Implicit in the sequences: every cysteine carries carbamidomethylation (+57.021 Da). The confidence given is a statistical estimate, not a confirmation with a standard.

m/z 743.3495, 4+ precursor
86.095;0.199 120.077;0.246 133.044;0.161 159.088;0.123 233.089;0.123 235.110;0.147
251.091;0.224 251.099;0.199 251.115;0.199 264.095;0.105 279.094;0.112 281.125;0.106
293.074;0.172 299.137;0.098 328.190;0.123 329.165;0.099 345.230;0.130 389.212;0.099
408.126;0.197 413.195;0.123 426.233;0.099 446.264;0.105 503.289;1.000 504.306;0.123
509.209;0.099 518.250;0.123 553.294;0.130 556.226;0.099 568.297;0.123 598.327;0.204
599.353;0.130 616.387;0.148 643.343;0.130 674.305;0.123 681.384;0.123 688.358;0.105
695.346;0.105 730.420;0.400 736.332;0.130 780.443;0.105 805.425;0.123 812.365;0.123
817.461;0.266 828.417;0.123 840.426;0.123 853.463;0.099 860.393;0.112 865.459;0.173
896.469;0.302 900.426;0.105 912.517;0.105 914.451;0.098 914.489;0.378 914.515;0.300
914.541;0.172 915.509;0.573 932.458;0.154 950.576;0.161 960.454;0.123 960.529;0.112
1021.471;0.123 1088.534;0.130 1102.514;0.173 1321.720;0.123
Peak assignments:
345.230,y3
446.264,y4
503.289,y5
616.387,y6
730.420,y7
817.461,y8
914.515,y9
279.094,b2
599.353,y6-NH3
251.099,a2
281.125,int. PSN-H2O
299.137,int. PSN
86.095,imm L/I
133.044,imm C(cam)
Peptide call: DYEFM[+15.9949]WNPHLGYILTCPSNLGTGLR [85%]
Mods: oxidation on M5
Monoisotopic mass: 2969.3840 Da
Error: -5.1 ppm
Explained intensity: 31%
Measured neutral mass: 2969.369 Da

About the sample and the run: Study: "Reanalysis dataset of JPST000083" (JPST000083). The sample comes from Homo sapiens. Deep proteome profiling of a human induced pluripotent stem cell line by single-shot LC-MS/MS on a two-meter monolithic silica C18 capillary column without prefractionation. there are no experimental groups. The protease used was trypsin. Instrument for these spectra: TripleTOF 5600.